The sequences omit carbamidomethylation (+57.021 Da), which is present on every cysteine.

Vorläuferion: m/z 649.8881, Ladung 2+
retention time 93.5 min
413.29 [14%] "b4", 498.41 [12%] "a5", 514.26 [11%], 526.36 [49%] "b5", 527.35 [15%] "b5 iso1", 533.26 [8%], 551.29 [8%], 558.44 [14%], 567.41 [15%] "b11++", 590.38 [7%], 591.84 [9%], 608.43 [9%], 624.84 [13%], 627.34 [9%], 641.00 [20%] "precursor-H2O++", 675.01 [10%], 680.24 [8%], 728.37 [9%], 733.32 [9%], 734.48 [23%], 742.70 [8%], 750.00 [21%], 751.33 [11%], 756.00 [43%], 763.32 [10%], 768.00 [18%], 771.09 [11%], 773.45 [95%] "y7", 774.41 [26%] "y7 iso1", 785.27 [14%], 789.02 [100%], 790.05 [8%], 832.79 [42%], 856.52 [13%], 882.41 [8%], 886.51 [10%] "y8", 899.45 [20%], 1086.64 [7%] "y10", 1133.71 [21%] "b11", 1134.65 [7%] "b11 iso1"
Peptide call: VIAELPPKVSVF
Posterior probability: 75%
Measured neutral mass: 1297.762 Da

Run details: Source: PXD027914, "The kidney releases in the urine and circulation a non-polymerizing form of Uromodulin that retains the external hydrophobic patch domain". The sample was sourced from Homo sapiens. Sample conditions: method: Orbitrap Fusion Lumos, chymotrypsin digest, CID. Cleaved with chymotrypsin. Precursor fragmentation: CID. MS2 resolution: low (0.5 m/z tolerance).